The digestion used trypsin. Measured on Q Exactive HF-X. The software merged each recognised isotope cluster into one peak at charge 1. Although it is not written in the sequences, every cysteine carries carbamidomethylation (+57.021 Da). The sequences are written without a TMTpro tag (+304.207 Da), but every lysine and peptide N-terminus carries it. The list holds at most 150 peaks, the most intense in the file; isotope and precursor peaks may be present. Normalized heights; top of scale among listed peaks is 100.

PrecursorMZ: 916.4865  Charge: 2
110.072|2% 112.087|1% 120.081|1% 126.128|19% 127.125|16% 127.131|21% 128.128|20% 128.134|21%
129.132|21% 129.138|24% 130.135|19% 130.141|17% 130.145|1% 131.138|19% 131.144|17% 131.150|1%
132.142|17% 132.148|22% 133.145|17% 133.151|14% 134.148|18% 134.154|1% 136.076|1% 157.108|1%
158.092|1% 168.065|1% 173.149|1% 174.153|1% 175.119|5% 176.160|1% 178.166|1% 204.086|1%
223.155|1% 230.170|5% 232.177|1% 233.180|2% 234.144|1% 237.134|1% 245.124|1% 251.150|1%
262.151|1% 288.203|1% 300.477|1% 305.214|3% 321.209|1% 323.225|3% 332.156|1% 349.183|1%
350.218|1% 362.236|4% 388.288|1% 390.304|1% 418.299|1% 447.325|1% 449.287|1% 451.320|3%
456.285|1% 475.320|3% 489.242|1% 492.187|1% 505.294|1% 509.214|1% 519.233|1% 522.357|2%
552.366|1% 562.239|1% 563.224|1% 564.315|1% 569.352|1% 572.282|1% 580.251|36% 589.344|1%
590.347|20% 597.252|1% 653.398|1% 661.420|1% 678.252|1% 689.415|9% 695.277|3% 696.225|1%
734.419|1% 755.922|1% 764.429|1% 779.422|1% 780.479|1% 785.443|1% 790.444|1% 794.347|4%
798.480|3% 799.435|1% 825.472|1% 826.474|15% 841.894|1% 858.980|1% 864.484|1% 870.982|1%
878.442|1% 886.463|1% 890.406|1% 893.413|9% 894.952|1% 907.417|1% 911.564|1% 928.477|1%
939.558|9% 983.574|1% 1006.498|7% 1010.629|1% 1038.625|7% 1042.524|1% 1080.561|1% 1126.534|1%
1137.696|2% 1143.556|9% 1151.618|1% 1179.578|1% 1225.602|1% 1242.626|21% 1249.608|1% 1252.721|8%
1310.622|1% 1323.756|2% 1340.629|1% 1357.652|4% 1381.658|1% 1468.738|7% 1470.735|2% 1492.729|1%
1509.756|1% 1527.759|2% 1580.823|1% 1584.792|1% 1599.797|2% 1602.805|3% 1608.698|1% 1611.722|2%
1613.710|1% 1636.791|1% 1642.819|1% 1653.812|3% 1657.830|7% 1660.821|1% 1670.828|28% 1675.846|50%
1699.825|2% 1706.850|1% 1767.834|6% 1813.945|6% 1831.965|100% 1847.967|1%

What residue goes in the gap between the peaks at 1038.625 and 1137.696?
The match is valine (V): gap 99.071, residue mass 99.068.

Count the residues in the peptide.
The peptide is 14 residues long.

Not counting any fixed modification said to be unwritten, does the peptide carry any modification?
The answer is no.

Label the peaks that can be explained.
175.119 y1 +R; 262.151 y2 +S; 349.183 y3 +S; 509.214 y4 +C; 580.251 y5 +A; 695.277 y6 +D; 794.347 y7 +V; 893.413 y8 +V; 1006.498 y9 +I; 1143.556 y10 +H; 572.282 y10²⁺; 1242.626 y11 +V; 1357.652 y12 +D; 1470.735 y13 +L; 362.236 b1 +G; 475.320 b2 +L; 590.347 b3 +D; 689.415 b4 +V; 826.474 b5 +H; 939.558 b6 +I; 1038.625 b7 +V; 1137.696 b8 +V; 569.352 b8²⁺; 1252.721 b9 +D; 1323.756 b10 +A; 157.108 y1-H2O; 158.092 y1-NH3; 245.124 y2-NH3; 332.156 y3-NH3; 492.187 y4-NH3; 562.239 y5-H2O; 563.224 y5-NH3; 678.252 y6-NH3; 1126.534 y10-NH3; 1225.602 y11-NH3; 1340.629 y12-NH3; 447.325 a2; 661.420 a4; 798.480 a5; 911.564 a6; 1010.629 a7; 1831.965 parent; 223.155 internal HI-CO; 237.134 internal VH; 251.150 internal HI; 350.218 internal VHI; 449.287 internal VHIV; 110.072 H immonium; 112.087 R-NH3 immonium; 305.214 whole tag; 126.128 reporter; 127.125 reporter; 127.131 reporter; 128.128 reporter; 128.134 reporter; 129.132 reporter; 129.138 reporter; 130.135 reporter; 130.141 reporter; 130.145 reporter; 131.138 reporter; 131.144 reporter; 131.150 reporter; 132.142 reporter; 132.148 reporter; 133.145 reporter; 133.151 reporter; 134.148 reporter; 134.154 reporter

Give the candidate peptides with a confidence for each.
* GLDVHIVVDACSSR, probability 0.99

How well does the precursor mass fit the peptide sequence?
Calc. m/z 916.4864, error +0.1 ppm.

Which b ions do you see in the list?
b1, b2, b3, b4, b5, b6, b7, b8, b9 and b10.